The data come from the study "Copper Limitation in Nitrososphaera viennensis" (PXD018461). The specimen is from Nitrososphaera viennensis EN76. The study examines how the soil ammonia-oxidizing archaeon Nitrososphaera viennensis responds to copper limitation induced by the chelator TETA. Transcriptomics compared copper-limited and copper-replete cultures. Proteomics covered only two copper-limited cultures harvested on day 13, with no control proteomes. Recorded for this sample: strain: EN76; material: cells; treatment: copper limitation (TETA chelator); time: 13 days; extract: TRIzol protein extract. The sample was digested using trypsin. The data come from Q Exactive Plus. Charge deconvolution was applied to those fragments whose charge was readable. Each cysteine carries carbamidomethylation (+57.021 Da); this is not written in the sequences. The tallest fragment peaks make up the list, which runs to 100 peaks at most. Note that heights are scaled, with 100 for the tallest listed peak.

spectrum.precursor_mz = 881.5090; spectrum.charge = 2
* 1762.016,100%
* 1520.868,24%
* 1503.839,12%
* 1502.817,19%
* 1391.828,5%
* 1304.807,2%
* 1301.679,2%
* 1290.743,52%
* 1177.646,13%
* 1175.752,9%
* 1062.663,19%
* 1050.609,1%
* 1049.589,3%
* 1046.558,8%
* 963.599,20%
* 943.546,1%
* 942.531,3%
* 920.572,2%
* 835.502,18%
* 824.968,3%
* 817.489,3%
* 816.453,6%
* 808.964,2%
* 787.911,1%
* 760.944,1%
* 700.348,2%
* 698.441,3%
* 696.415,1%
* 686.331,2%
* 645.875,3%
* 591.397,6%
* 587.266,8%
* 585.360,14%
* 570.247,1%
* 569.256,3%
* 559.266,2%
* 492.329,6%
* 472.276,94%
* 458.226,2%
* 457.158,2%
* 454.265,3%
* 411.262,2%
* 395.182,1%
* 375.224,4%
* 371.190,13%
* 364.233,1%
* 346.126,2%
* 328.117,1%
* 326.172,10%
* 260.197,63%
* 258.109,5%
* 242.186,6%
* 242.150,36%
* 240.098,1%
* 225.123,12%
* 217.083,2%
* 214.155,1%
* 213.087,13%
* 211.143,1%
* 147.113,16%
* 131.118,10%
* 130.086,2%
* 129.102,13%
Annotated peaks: y1 = 147.113, y2 = 260.197, y3 = 375.224, y4 = 472.276, y5 = 585.360, y6 = 698.441, y7 = 835.502, y8 = 963.599, y9 = 1062.663, y10 = 1175.752, y11 = 1304.807, y12 = 1391.828, y12++ = 696.415, y13 = 1520.868, y13++ = 760.944, y14++ = 824.968, b2 = 242.150, b3 = 371.190, b4 = 458.226, b5 = 587.266, b6 = 700.348, b10 = 1177.646, b11 = 1290.743, b11++ = 645.875, b13 = 1502.817, y1-H2O = 129.102, y1-NH3 = 130.086, y2-H2O = 242.186, y4-H2O = 454.265, y7-H2O = 817.489, y13-NH3 = 1503.839, y14-NH3++ = 816.453, b2-NH3 = 225.123, b5-H2O = 569.256, b5-NH3 = 570.247, b9-H2O = 1046.558, a2 = 214.155, precursor = 1762.016, LP internal = 211.143, PD internal = 213.087, ES internal = 217.083, QE-H2O internal = 240.098, QE internal = 258.109, LPD internal = 326.172, ESE internal = 346.126, HLL internal = 364.233, KHLL internal = 492.329
Candidate: IQESEIVKHLLPDIK
Probability: 0.99
Mass error: -0.1 ppm
Explained intensity: 94%
From protein: Small ribosomal subunit protein uS5 (rps5p, A0A060HQ02)